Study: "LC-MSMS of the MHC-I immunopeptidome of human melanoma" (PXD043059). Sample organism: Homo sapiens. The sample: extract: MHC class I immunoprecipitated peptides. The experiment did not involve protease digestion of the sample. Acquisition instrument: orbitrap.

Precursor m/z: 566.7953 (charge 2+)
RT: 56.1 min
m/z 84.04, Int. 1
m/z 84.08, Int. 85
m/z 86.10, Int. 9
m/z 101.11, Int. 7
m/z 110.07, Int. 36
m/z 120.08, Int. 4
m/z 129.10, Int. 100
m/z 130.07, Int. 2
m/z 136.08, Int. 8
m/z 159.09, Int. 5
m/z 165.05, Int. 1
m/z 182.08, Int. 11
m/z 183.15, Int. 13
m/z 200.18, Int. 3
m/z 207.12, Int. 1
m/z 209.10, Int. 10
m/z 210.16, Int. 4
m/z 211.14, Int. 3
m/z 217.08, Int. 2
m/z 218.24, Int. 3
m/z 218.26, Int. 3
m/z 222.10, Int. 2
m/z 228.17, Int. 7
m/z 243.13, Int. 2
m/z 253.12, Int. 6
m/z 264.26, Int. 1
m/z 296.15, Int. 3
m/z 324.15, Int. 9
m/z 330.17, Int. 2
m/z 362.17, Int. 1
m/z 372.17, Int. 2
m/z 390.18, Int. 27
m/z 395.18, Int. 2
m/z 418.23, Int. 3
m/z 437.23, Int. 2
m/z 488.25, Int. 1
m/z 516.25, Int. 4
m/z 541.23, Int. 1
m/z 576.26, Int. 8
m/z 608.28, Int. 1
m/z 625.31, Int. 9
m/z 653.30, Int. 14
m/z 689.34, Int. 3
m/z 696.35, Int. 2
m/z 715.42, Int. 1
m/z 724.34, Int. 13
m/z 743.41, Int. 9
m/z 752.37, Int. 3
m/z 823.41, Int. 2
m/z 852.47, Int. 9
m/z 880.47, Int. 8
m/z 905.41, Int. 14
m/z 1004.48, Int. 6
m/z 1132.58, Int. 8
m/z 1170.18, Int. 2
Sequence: KVSEIWHAY
Match confidence: 99%
Other candidates: none in contention
Modified residues: none | Formula: C54H77N13O14 | Calculated monoisotopic mass: 1131.5713 Da | Precursor mass error: +4.2 ppm | Cleavages seen: 7 of 8 | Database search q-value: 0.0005 | Taxon: Homo sapiens | Neutral mass: 1131.576 Da | Residues whose order the peaks leave open: S3-E4
Annotated peaks:
m/z 84.04, Int. 1 imm. E-H2O
m/z 84.08, Int. 85 imm. K-NH3
m/z 86.10, Int. 9 imm. L/I
m/z 101.11, Int. 7 a1+
m/z 110.07, Int. 36 imm. H
m/z 120.08, Int. 4 ?
m/z 129.10, Int. 100 ?
m/z 130.07, Int. 2 ?
m/z 136.08, Int. 8 imm. Y
m/z 159.09, Int. 5 imm. W
m/z 165.05, Int. 1 ?
m/z 182.08, Int. 11 y1+
m/z 183.15, Int. 13 ?
m/z 200.18, Int. 3 a2+
m/z 207.12, Int. 1 ?
m/z 209.10, Int. 10 ?
m/z 210.16, Int. 4 b2-H2O+
m/z 211.14, Int. 3 b2-NH3+
m/z 217.08, Int. 2 ?
m/z 218.24, Int. 3 ?
m/z 218.26, Int. 3 ?
m/z 222.10, Int. 2 ?
m/z 228.17, Int. 7 b2+
m/z 243.13, Int. 2 ?
m/z 253.12, Int. 6 y2+
m/z 264.26, Int. 1 ?
m/z 296.15, Int. 3 ?
m/z 324.15, Int. 9 ?
m/z 330.17, Int. 2 int. SEI
m/z 362.17, Int. 1 ?
m/z 372.17, Int. 2 y3-H2O+
m/z 390.18, Int. 27 y3+
m/z 395.18, Int. 2 int. WHA
m/z 418.23, Int. 3 ?
m/z 437.23, Int. 2 int. IWH
m/z 488.25, Int. 1 ?
m/z 516.25, Int. 4 int. SEIW
m/z 541.23, Int. 1 ?
m/z 576.26, Int. 8 y4+
m/z 608.28, Int. 1 ?
m/z 625.31, Int. 9 ?
m/z 653.30, Int. 14 ?
m/z 689.34, Int. 3 y5+
m/z 696.35, Int. 2 ?
m/z 715.42, Int. 1 ?
m/z 724.34, Int. 13 ?
m/z 743.41, Int. 9 b6+
m/z 752.37, Int. 3 ?
m/z 823.41, Int. 2 ?
m/z 852.47, Int. 9 a7+
m/z 880.47, Int. 8 b7+
m/z 905.41, Int. 14 y7+
m/z 1004.48, Int. 6 y8+
m/z 1132.58, Int. 8 p+
m/z 1170.18, Int. 2 ?